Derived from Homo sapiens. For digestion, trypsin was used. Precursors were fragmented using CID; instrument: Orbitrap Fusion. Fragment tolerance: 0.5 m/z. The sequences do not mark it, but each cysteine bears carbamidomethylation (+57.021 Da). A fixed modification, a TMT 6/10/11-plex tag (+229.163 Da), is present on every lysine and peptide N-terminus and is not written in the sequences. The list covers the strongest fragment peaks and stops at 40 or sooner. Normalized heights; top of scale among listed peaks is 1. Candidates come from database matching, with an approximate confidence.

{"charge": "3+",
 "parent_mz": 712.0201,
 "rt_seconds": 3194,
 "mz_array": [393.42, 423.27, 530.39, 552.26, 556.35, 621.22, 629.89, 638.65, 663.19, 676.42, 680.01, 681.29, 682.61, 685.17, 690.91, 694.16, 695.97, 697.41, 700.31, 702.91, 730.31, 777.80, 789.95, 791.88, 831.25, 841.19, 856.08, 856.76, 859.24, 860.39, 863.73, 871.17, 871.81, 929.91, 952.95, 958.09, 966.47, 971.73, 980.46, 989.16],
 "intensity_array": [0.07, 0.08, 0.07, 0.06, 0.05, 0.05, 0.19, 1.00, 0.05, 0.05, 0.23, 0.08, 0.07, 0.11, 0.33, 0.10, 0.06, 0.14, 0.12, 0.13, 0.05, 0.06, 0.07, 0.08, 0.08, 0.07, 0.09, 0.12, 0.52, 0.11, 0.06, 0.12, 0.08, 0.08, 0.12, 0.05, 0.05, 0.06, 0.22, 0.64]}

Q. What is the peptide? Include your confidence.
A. YYSSEPNNLREEFTR - confident, 99%

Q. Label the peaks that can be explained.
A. 423.27: y3 | 552.26: y4 | 556.35: b2 | 638.65: y10 2+ | 663.19: y5-H2O | 681.29: y5 | 702.91: y11 2+ | 730.31: b4 | 789.95: y13 2+ | 791.88: b11 2+ | 856.76: b12 2+ | 859.24: b5 | 860.39: b5 13C | 871.81: y14 2+ | 929.91: b13 2+ | 980.46: b14 2+

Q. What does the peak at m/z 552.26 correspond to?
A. The peak at m/z 552.26 belongs to y4, i.e. the last 4 residues (EFTR), charge 1+.

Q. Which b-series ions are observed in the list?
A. b2, b4, b5, b11, b12, b13 and b14.